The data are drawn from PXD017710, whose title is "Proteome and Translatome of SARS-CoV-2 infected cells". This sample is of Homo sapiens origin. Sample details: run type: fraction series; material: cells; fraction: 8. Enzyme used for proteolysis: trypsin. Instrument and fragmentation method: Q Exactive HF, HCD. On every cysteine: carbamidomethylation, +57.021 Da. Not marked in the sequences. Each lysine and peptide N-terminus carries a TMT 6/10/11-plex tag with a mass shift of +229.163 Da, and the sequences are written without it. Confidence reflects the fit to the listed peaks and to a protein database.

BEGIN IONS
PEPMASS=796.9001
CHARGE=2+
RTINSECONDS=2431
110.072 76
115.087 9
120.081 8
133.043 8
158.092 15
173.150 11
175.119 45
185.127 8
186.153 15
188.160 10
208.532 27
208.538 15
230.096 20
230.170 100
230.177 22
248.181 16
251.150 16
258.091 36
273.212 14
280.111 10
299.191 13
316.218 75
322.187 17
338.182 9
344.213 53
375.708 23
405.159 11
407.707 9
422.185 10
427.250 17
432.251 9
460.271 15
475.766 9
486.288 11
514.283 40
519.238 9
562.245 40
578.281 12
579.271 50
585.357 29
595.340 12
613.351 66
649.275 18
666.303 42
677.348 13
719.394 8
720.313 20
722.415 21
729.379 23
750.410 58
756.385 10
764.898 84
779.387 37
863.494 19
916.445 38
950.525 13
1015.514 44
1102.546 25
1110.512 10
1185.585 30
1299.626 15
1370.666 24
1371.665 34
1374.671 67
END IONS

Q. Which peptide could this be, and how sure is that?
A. {"NM[Oxidation]SVHLSPCFR": 0.99}

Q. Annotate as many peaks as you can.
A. 175.119: y1, 322.187: y2, 579.271: y4, 666.303: y5, 779.387: y6, 916.445: y7, 1015.514: y8, 1102.546: y9, 344.213: b1, 578.281: b3, 677.348: b4, 407.707: b5^2+, 158.092: y1-17, 562.245: y4-17, 649.275: y5-17, 1185.585: y10-64, 427.250: b2-64, 514.283: b3-64, 613.351: b4-64, 750.410: b5-64, 863.494: b6-64, 950.525: b7-64, 316.218: a1, 764.898: precursor-64^2+, 338.182: int(HLS), 405.159: int(PCF), 110.072: Imm-H, 120.081: Imm-F, 133.043: Imm-C(cam), 230.170: intact tag

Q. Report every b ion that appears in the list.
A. b1, b3, b4 and b5.